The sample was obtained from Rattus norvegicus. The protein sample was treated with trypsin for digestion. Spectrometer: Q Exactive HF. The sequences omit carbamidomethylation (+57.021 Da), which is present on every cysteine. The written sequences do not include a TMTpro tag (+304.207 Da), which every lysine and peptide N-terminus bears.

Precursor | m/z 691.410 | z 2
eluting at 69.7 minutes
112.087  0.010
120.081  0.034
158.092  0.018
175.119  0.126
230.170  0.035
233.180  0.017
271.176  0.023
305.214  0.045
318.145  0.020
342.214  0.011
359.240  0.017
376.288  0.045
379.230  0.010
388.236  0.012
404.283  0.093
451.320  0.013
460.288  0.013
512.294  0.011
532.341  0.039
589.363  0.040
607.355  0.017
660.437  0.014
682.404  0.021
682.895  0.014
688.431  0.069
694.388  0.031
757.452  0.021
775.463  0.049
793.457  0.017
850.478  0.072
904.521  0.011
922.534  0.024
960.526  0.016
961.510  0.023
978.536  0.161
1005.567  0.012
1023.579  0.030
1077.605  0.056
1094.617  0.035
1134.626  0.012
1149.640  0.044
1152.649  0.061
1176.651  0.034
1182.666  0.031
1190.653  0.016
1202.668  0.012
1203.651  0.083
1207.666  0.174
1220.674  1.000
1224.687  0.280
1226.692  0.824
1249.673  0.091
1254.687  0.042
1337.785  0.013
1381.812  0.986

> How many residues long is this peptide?
10 amino acid residues.

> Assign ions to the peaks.
mz,ion
175.119,y1 +R
359.240,y3 +AL
460.288,y4 +T
607.355,y5 +F
694.388,y6 +S
793.457,y7 +V
850.478,y8 +G
978.536,y9 +Q
404.283,b1 +V
532.341,b2 +Q
589.363,b3 +G
688.431,b4 +V
775.463,b5 +S
922.534,b6 +F
1023.579,b7 +T
1094.617,b8 +A
158.092,y1-NH3
271.176,y2-NH3
342.214,y3-NH3
960.526,y9-H2O
961.510,y9-NH3
757.452,b5-H2O
904.521,b6-H2O
1005.567,b7-H2O
376.288,a1
660.437,a4
682.404,p-H2O^2
682.895,p-NH3^2
1381.812,p
112.087,imm. R-NH3
120.081,imm. F
305.214,cleaved tag

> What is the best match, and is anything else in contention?
1) VQGVSFTALR [0.99]